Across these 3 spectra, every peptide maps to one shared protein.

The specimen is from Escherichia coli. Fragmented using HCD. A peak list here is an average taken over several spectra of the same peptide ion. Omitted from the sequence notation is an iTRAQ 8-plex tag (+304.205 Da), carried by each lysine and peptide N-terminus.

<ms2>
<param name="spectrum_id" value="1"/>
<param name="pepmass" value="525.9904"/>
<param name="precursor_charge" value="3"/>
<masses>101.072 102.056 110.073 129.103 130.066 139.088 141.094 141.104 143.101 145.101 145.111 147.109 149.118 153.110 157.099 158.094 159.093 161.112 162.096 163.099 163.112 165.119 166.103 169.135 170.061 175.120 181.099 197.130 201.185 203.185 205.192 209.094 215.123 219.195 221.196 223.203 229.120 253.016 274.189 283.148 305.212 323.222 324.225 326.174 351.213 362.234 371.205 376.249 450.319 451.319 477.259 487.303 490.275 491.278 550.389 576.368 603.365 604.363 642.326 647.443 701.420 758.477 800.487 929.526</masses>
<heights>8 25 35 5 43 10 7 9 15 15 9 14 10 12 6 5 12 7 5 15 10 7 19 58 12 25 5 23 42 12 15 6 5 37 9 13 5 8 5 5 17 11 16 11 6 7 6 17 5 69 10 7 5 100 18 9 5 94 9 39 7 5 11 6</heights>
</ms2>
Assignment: ADLPVEPVK - 99%
Fragment assignments:
- imm E, 102.056
- tag ion, 305.212
- y3 2+, 324.225
- internal DLP, 326.174
- b1, 376.249
- y1, 451.319
- b2, 491.278
- y2, 550.389
- a3, 576.368
- b3, 604.363
- y3, 647.443
- b4, 701.420
- y4-H2O, 758.477
- b5, 800.487
- b6, 929.526

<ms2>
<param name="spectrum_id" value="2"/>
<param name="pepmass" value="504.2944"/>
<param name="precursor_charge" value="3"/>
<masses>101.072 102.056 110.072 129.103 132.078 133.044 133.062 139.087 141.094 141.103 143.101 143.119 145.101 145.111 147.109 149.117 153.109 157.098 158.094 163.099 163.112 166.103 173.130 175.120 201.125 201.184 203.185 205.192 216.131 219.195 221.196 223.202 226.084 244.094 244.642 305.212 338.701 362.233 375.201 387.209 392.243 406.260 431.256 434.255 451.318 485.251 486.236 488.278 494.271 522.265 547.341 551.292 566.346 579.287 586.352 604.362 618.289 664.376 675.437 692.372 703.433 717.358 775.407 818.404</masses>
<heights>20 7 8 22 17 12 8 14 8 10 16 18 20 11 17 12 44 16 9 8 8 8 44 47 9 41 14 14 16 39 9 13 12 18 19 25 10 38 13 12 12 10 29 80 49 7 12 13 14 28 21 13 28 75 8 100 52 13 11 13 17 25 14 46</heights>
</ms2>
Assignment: ELGVNQDK - 99%
Fragment assignments:
- imm Q, 101.072
- imm E, 102.056
- tag ion, 305.212
- y3-H2O 2+, 338.701
- a1, 406.260
- b1, 434.255
- y1, 451.318
- b2, 547.341
- y2, 566.346
- b3-H2O, 586.352
- b3, 604.362
- a4, 675.437
- b4, 703.433

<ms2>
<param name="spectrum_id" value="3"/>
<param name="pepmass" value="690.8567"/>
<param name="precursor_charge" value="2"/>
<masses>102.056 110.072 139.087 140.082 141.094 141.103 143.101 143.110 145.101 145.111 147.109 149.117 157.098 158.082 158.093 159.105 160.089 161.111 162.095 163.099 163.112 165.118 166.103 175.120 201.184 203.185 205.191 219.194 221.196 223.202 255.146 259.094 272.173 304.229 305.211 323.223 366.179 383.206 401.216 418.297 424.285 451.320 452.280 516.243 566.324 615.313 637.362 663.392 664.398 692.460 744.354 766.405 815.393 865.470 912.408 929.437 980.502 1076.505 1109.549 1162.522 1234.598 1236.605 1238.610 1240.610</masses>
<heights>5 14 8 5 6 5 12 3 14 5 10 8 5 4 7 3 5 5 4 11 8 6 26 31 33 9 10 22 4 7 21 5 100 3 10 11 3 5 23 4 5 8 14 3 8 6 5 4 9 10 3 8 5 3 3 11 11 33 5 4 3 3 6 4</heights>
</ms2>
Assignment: FNAEVDEPR - 99%
Fragment assignments:
- imm E, 102.056
- y1-NH3, 158.093
- y1, 175.120
- y2-NH3, 255.146
- y2, 272.173
- tag ion, 305.211
- y3-H2O, 383.206
- y3, 401.216
- a1, 424.285
- b1, 452.280
- y4, 516.243
- b2, 566.324
- y5, 615.313
- b3, 637.362
- y6, 744.354
- b4, 766.405
- y7, 815.393
- b5, 865.470
- y8-NH3, 912.408
- y8, 929.437
- b6, 980.502
- b7, 1109.549

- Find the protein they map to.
  3-mercaptopyruvate sulfurtransferase (sseA, P31142).

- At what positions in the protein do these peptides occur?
  ELGVNQDK (81-88), FNAEVDEPR (180-188), ADLPVEPVK (273-281).

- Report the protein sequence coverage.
  Coverage by residue: 26 of 281 (9%).